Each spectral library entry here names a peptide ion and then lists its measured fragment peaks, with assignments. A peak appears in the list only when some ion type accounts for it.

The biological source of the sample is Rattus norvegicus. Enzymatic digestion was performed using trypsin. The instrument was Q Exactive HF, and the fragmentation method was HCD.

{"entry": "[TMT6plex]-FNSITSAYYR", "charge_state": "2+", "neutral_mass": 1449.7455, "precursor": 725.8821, "x": [112.087, 120.081, 136.076, 158.093, 175.119, 230.171, 321.156, 349.244, 377.238, 484.220, 491.285, 528.759, 578.317, 691.398, 716.884, 717.377, 760.358, 792.436, 861.467, 879.471, 932.494, 950.514, 960.483, 1074.529, 1113.584, 1276.649], "rel_int": [8, 8, 29, 11, 51, 100, 12, 13, 21, 5, 7, 6, 9, 9, 23, 27, 5, 6, 5, 9, 5, 13, 12, 19, 13, 9], "ion": ["imm. R-NH3", "imm. F", "imm. Y", "y1-NH3", "y1", "intact tag", "y2-NH3", "a1", "b1", "y3-NH3", "b2", "y9-H2O++", "b3", "b4", "parent-H2O++", "parent-NH3++", "y6", "b5", "b6-H2O", "b6", "b7-H2O", "b7", "y8", "y9", "b8", "b9"]}
Match probability: 99%

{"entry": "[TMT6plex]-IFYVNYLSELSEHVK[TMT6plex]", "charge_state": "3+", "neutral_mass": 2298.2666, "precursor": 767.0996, "x": [102.056, 110.072, 120.081, 136.076, 230.171, 306.707, 315.260, 343.254, 376.276, 414.742, 475.345, 490.320, 579.329, 612.405, 653.388, 741.453, 752.459, 828.481, 866.499, 1029.573, 1142.644, 1157.637], "rel_int": [12, 25, 95, 83, 50, 20, 9, 24, 100, 9, 47, 14, 10, 32, 19, 15, 17, 30, 50, 30, 8, 15], "ion": ["imm. E", "imm. H", "imm. F", "imm. Y", "intact tag", "y3++", "a1", "b1", "y1", "y5++", "y2", "b2", "y8++", "y3", "b3", "y4", "b4", "y5", "b5", "b6", "b7", "y8"]}
Match probability: 99%

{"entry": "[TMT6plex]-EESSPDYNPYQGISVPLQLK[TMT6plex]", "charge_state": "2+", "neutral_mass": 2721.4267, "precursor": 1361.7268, "x": [230.170, 331.217, 339.202, 359.212, 376.275, 389.181, 446.204, 452.287, 460.260, 488.255, 489.359, 490.193, 547.292, 559.288, 575.287, 600.393, 617.418, 634.325, 644.309, 662.319, 730.501, 810.532, 827.554, 874.398, 926.623, 1009.466, 1013.655, 1031.068, 1037.462, 1123.510, 1126.741, 1133.494, 1134.484, 1151.505, 1183.760, 1248.555, 1294.795, 1311.822, 1352.717, 1353.213, 1383.633, 1411.620, 1474.880, 1539.680, 1571.936, 1596.698, 1685.979, 1709.785, 1796.826, 1849.052, 1877.886, 1895.899, 2061.119, 2062.132], "rel_int": [13, 2, 4, 8, 28, 3, 1, 1, 2, 12, 16, 2, 1, 1, 10, 2, 13, 5, 3, 26, 2, 2, 100, 33, 8, 1, 20, 1, 11, 3, 3, 1, 2, 30, 13, 1, 1, 4, 4, 12, 1, 4, 1, 5, 11, 2, 2, 5, 3, 3, 3, 6, 2, 2], "ion": ["intact tag", "a1", "internal PLQ", "b1", "y1", "internal PYQ", "internal PYQG", "internal PLQL", "a2", "b2", "y2", "internal PDYN", "a3", "internal PYQGI", "b3", "y3-NH3", "y3", "a4", "b4-H2O", "b4", "y4", "y5-NH3", "y5", "b6", "y6", "a7", "y7", "y16++", "b7", "a8", "y8", "b8-H2O", "b8-NH3", "b8", "y9", "b9", "y10-NH3", "y10", "parent-H2O++", "parent-NH3++", "a10", "b10", "y11", "b11", "y12", "b12", "y13", "b13", "b14", "y14", "b15-H2O", "b15", "y16", "y16 iso1"]}
Match probability: 99%